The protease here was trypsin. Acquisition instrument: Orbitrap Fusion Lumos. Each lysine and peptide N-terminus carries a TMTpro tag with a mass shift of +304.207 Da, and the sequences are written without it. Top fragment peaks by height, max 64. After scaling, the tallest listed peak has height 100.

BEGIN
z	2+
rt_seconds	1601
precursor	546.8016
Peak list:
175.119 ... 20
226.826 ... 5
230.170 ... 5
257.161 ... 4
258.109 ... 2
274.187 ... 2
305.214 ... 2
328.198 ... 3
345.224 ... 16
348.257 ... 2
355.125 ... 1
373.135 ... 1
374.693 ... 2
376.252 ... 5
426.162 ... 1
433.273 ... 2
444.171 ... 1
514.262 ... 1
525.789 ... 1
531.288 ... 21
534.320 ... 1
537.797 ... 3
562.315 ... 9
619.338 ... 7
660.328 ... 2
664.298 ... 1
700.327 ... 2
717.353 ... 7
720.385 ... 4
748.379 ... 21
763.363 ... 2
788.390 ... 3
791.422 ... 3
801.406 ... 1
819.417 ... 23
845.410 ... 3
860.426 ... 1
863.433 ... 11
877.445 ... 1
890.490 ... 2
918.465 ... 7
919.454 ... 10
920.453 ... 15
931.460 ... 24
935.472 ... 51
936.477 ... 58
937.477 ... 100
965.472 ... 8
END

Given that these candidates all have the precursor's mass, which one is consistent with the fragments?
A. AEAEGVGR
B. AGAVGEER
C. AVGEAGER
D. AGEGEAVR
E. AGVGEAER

D, namely AGEGEAVR.

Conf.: 0.99
Peak assignments: [(175.119, "y1+"), (274.187, "y2+"), (345.224, "y3+"), (531.288, "y5+"), (660.328, "y6+"), (717.353, "y7+"), (376.252, "b1+"), (433.273, "b2+"), (562.315, "b3+"), (619.338, "b4+"), (748.379, "b5+"), (819.417, "b6+"), (257.161, "y2-NH3+"), (328.198, "y3-NH3+"), (514.262, "y5-NH3+"), (700.327, "y7-NH3+"), (801.406, "b6-H2O+"), (348.257, "a1+"), (534.320, "a3+"), (720.385, "a5+"), (791.422, "a6+"), (537.797, "parent-H2O++"), (258.109, "GEA internal"), (373.135, "GEGE internal"), (305.214, "tag ion")]